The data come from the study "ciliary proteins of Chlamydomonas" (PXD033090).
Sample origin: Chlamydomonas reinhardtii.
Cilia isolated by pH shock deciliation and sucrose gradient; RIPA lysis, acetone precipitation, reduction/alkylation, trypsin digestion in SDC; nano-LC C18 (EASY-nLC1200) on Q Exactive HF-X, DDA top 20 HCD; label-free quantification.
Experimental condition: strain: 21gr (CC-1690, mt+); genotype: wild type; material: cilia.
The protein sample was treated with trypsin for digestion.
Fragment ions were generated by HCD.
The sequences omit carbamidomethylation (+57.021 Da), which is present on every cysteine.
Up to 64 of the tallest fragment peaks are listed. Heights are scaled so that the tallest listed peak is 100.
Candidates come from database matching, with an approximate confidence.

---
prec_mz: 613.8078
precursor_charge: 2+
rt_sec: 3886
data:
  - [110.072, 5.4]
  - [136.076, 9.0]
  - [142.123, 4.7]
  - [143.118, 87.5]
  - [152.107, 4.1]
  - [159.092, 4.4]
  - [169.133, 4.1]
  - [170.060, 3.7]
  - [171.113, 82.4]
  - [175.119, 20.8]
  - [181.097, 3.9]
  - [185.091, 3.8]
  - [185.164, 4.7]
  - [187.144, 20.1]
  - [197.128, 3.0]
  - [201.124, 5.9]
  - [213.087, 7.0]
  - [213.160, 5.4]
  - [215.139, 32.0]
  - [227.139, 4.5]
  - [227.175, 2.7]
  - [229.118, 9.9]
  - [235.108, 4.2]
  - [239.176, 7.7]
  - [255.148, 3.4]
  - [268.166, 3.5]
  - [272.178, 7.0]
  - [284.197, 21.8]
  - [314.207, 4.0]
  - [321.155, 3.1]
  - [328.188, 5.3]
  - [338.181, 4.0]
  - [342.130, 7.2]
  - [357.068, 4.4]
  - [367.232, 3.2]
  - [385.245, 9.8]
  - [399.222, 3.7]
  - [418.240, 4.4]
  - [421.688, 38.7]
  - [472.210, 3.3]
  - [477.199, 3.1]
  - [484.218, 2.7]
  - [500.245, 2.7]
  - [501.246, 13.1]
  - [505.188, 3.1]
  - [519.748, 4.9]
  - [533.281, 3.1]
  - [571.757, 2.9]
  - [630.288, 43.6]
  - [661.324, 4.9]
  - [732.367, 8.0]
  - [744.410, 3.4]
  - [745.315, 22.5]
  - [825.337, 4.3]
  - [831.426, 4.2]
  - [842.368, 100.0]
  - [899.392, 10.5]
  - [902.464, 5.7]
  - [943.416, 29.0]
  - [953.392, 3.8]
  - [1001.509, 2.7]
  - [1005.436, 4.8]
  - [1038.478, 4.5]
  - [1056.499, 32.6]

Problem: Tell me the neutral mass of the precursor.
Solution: Take the m/z, subtract 1.00728, multiply what remains by 2, and you get 1225.601 Da.

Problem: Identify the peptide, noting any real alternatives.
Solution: AVLTPDEYYR (0.99)

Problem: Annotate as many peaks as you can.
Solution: 136.076 is imm. Y; 143.118 is a2; 171.113 is b2; 175.119 is y1; 185.091 is internal PD-CO; 185.164 is internal VL-CO; 187.144 is internal LT-CO; 197.128 is internal LT-H2O; 213.087 is internal PD; 213.160 is internal VL; 215.139 is internal LT; 284.197 is b3; 314.207 is internal VLT; 321.155 is y2-NH3; 338.181 is y2; 342.130 is internal PDE; 367.232 is b4-H2O; 385.245 is b4; 421.688 is y6(2+); 472.210 is y7(2+); 484.218 is y3-NH3; 501.246 is y3; 519.748 is y8-H2O(2+); 630.288 is y4; 745.315 is y5; 825.337 is y6-NH3; 842.368 is y6; 943.416 is y7; 1056.499 is y8